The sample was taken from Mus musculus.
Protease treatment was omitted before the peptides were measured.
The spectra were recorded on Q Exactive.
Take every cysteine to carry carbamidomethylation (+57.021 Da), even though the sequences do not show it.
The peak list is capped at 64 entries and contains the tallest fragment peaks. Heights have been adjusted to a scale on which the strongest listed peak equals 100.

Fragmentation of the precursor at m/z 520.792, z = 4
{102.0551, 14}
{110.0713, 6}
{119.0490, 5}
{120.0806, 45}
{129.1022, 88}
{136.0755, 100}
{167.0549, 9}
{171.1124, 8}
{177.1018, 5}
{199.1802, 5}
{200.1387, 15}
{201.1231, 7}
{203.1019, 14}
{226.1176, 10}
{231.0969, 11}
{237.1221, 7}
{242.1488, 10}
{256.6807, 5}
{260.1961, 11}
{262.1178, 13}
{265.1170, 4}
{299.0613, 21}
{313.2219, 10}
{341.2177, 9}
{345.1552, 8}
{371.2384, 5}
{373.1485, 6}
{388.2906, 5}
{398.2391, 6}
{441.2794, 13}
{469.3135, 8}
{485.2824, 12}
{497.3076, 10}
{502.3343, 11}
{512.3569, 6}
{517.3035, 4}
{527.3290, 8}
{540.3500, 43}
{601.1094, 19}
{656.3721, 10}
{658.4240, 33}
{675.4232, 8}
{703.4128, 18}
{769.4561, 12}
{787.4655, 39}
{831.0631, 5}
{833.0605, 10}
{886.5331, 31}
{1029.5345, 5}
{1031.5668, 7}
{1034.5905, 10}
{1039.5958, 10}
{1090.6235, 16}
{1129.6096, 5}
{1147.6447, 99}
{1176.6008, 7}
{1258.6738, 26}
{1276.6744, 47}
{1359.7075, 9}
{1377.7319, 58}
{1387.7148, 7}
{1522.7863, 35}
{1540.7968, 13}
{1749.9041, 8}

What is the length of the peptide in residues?
Residues: 20.

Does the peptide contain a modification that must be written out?
No.

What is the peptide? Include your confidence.
* AKLGAVYTEGGFVEGVNKKL - near certain, 99%

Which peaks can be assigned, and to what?
102.0551 imm(E)
120.0806 imm(F)
136.0755 imm(Y)
171.1124 int LG
200.1387 b(2)
203.1019 int TE-CO
231.0969 int TE
237.1221 int YT-CO
242.1488 int LGA
260.1961 y(2)
262.1178 int GGF
265.1170 int YT
313.2219 b(3)
341.2177 int LGAV
371.2384 int NKK
388.2906 y(3)
441.2794 b(5)
502.3343 y(4)
512.3569 a(6)
517.3035 y(9)^2+
540.3500 b(6)
658.4240 y(6)
703.4128 b(7)
769.4561 y(7)-H2O
787.4655 y(7)
886.5331 y(8)
1029.5345 b(11)-H2O
1090.6235 y(10)
1147.6447 y(11)
1176.6008 b(12)-H2O
1258.6738 y(12)-H2O
1276.6744 y(12)
1377.7319 y(13)
1522.7863 y(14)-H2O
1540.7968 y(14)
1749.9041 y(17)-H2O

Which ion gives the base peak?
What appears at m/z 136.0755 is imm(Y), namely the immonium ion of tyrosine.

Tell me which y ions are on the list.
y2, y3, y4, y6, y7, y8, y9, y10, y11, y12, y13 and y14.